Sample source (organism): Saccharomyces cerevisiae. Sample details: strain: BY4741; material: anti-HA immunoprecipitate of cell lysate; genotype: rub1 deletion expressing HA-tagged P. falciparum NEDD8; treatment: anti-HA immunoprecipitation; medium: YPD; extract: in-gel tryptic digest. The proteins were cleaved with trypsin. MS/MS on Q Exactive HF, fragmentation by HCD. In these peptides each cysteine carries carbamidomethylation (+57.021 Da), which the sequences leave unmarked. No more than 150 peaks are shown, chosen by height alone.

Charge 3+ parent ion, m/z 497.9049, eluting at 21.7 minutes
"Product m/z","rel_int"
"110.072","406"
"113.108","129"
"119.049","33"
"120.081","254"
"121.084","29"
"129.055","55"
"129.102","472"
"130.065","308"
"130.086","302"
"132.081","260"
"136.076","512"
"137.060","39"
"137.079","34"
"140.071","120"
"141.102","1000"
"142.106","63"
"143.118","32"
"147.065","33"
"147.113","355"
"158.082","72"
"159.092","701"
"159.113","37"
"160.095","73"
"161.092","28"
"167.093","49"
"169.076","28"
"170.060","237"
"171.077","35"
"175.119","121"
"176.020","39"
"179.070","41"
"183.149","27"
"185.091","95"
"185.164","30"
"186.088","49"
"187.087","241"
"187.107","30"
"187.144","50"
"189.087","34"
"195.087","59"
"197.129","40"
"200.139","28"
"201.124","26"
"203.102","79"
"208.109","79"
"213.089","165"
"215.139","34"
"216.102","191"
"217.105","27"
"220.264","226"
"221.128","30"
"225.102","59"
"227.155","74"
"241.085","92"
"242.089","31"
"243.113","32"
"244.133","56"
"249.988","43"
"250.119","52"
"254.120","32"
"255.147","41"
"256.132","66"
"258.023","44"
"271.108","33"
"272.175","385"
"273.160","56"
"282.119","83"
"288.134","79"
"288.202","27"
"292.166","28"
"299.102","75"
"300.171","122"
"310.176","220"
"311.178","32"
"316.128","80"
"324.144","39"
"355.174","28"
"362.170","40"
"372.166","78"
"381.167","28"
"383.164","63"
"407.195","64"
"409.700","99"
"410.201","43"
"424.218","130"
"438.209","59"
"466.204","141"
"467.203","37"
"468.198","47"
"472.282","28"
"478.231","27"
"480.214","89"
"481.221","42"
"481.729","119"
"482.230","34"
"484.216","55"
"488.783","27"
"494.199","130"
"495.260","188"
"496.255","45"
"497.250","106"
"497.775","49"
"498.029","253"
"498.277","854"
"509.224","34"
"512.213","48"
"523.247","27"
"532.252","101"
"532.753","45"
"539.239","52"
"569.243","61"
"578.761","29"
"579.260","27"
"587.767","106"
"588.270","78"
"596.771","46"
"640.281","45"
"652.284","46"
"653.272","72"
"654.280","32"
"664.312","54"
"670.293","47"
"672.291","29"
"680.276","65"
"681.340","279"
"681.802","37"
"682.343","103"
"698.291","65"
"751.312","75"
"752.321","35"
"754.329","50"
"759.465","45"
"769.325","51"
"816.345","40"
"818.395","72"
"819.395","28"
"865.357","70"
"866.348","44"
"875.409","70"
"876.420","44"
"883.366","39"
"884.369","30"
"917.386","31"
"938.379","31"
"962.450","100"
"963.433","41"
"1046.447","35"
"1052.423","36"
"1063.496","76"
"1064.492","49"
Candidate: LWETSGHWANYK - 99%
Chemical formula: C70H94N18O19
Calculated mass: 1490.6943 Da
Cleavages seen: 10 of 11
Protein match: Threonine--tRNA ligase, cytoplasmic (THS1, P04801)
Order taken from the database: L1-W2
Ion assignments:
- 110.072: immonium H
- 129.102: y1-18
- 130.086: y1-17
- 136.076: immonium Y
- 137.079: immonium Y isotope
- 147.113: y1
- 159.092: immonium W
- 160.095: immonium W isotope
- 272.175: a2
- 282.119: internal-SGH
- 292.166: y2-18
- 300.171: b2
- 310.176: y2
- 311.178: y2 isotope
- 372.166: internal-WAN
- 381.167: internal-GHW
- 383.164: internal-TSGH
- 407.195: y3-17
- 409.700: y6(2+)
- 410.201: y6(2+) isotope
- 424.218: y3
- 438.209: y7(2+)
- 468.198: internal-SGHW
- 478.231: y4-17
- 481.729: y8(2+)
- 482.230: y8(2+) isotope
- 495.260: y4
- 509.224: internal-HWAN
- 523.247: y9-18(2+)
- 532.252: y9(2+)
- 532.753: y9(2+) isotope
- 587.767: y10-18(2+)
- 588.270: y10-18(2+) isotope
- 596.771: y10(2+)
- 664.312: y5-17
- 681.340: y5
- 682.343: y5 isotope
- 818.395: y6
- 819.395: y6 isotope
- 875.409: y7
- 876.420: y7 isotope
- 962.450: y8
- 1063.496: y9
- 1064.492: y9 isotope